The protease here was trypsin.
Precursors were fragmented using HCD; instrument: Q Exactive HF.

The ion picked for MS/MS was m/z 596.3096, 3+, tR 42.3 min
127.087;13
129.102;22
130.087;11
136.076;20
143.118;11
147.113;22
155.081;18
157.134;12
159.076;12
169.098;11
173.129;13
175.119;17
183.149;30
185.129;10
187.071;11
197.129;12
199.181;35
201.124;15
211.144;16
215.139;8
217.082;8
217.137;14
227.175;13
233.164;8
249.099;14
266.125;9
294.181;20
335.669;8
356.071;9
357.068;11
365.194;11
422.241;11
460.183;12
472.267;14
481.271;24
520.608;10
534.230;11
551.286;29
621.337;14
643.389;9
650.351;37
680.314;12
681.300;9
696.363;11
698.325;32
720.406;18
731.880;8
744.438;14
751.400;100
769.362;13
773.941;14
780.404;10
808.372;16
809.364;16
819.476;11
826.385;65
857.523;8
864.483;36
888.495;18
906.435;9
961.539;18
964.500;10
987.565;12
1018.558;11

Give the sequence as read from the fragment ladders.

The precursor, m/z 596.3096 with charge state 3+, has neutral mass 1785.907 Da.

y ladder as read from the C-terminus, with water plus a proton (19.018) as the base:
y1 147.113: +128.095 = K
y2 294.181: +147.068 = F
y3 422.241: +128.060 = Q
y4 551.286: +129.045 = E
y5 650.351: +99.065 = V
y6 751.400: +101.049 = T
y7 864.483: +113.083 = L/I
y8 961.539: +97.056 = P
y9 1018.558: +57.019 = G
How far from the last y ion to MH+? 768.36 = a gap, left open

The b-ion series, read from the N-terminus, with a start of 1.007 (one proton):
b2 266.125: +265.118 = maybe H + Q; order not shown
b3 365.194: +99.069 = V
b? 698.325: +333.131 = maybe F + W, or M(+15.99) + W; order not shown
b? 769.362: +71.037 = A
b? 826.385: +57.023 = G

From these steps alone: <gap 265.118>V<gap 333.131>AGPLTVEQFK. Mass does not tell L from I, so L stands for either.

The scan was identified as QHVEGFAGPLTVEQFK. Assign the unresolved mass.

QH accounts for the 265.118 gap (calc. 265.117).
EGF accounts for the 333.131 gap (calc. 333.132).
Total: 1785.905 Da calculated, 1785.907 Da from the precursor.

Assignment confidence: 99%
Fragment assignments: 751.400 -> y6, 826.385 -> b8, 650.351 -> y5, 864.483 -> y7, 698.325 -> b6, 183.149 -> internal PL-CO, 551.286 -> y4, 481.271 -> y8++, 147.113 -> y1, 129.102 -> y1-H2O, 294.181 -> y2, 961.539 -> y8, 155.081 -> internal GP, 211.144 -> internal PL, 808.372 -> b8-H2O, 809.364 -> b8-NH3, 201.124 -> internal TV, 249.099 -> b2-NH3, 472.267 -> y8-H2O++, 173.129 -> internal TV-CO, 769.362 -> b7, 127.087 -> internal GP-CO, 197.129 -> internal LT-H2O, 680.314 -> b6-H2O, 159.076 -> internal EG-CO, 1018.558 -> y9, 130.087 -> y1-NH3, 187.071 -> internal EG, 422.241 -> y3, 534.230 -> b5-NH3, 365.194 -> b3, 681.300 -> b6-NH3, 266.125 -> b2, 215.139 -> internal LT